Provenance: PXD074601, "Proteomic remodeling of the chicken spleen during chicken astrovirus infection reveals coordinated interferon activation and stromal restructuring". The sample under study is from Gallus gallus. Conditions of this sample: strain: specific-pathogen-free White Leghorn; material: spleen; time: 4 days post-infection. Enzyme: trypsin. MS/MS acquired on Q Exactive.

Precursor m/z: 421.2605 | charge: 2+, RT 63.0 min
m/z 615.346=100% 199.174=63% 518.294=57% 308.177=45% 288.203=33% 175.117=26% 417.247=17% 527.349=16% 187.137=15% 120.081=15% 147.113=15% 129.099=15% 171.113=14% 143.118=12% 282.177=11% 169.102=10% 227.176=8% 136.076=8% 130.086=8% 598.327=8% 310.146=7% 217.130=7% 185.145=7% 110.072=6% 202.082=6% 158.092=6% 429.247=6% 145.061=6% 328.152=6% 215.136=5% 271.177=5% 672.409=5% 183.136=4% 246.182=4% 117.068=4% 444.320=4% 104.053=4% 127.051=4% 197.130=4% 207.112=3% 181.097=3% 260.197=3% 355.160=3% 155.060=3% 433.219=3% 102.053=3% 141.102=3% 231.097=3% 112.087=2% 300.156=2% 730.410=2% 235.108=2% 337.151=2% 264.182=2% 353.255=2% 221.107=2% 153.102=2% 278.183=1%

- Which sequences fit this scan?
  LLPTELR [95%]

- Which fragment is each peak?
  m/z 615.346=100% [y5] 199.174=63% [?] 518.294=57% [y4] 308.177=45% [y5²⁺] 288.203=33% [y2] 175.117=26% [y1] 417.247=17% [y3] 527.349=16% [?] 187.137=15% [?] 120.081=15% [?] 147.113=15% [?] 129.099=15% [?] 171.113=14% [?] 143.118=12% [?] 282.177=11% [?] 169.102=10% [?] 227.176=8% [b2] 136.076=8% [?] 130.086=8% [?] 598.327=8% [?] 310.146=7% [?] 217.130=7% [?] 185.145=7% [?] 110.072=6% [?] 202.082=6% [?] 158.092=6% [y1-NH3] 429.247=6% [?] 145.061=6% [?] 328.152=6% [internal PTE] 215.136=5% [?] 271.177=5% [y2-NH3] 672.409=5% [?] 183.136=4% [?] 246.182=4% [?] 117.068=4% [?] 444.320=4% [?] 104.053=4% [?] 127.051=4% [?] 197.130=4% [?] 207.112=3% [?] 181.097=3% [?] 260.197=3% [?] 355.160=3% [?] 155.060=3% [?] 433.219=3% [?] 102.053=3% [?] 141.102=3% [?] 231.097=3% [internal TE] 112.087=2% [immonium R-NH3] 300.156=2% [?] 730.410=2% [?] 235.108=2% [?] 337.151=2% [?] 264.182=2% [?] 353.255=2% [?] 221.107=2% [?] 153.102=2% [?] 278.183=1% [?]

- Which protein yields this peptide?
  Methylthioribose-1-phosphate isomerase (MRI1, A0A8V0XJU7), residues 33 to 39 (shared; other genes: 2).

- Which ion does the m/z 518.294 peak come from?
  m/z 518.294, ion y4, the last 4 residues (TELR), charge 1+.